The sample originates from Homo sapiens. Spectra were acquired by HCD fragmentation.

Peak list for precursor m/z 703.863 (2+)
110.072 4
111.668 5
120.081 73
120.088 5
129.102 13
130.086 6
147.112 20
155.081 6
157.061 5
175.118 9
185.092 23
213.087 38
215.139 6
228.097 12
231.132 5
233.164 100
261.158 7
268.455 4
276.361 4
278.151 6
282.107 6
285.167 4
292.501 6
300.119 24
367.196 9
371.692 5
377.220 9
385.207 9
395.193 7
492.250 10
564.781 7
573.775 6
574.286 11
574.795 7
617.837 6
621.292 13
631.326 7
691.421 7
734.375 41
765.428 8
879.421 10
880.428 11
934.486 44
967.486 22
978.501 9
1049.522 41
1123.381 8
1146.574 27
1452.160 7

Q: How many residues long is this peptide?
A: It has 12 residues.

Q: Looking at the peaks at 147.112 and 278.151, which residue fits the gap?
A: The step is 131.039; methionine (M) has residue mass 131.040 and matches it.

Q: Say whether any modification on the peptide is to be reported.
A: No, there is none to report.

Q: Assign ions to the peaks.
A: 147.112 y1; 278.151 y2; 377.220 y3; 492.250 y4; 621.292 y5; 734.375 y6; 934.486 y8; 1049.522 y9; 1146.574 y10; 261.158 b2; 129.102 y1-18; 130.086 y1-17; 564.781 y10-18^2; 233.164 a2; 185.092 internal PD-28; 213.087 internal PD; 282.107 internal PDS-18; 300.119 internal PDS; 120.081 immonium F

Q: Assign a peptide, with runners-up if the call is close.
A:
1. FIPDSLLEDVMK, probability 99%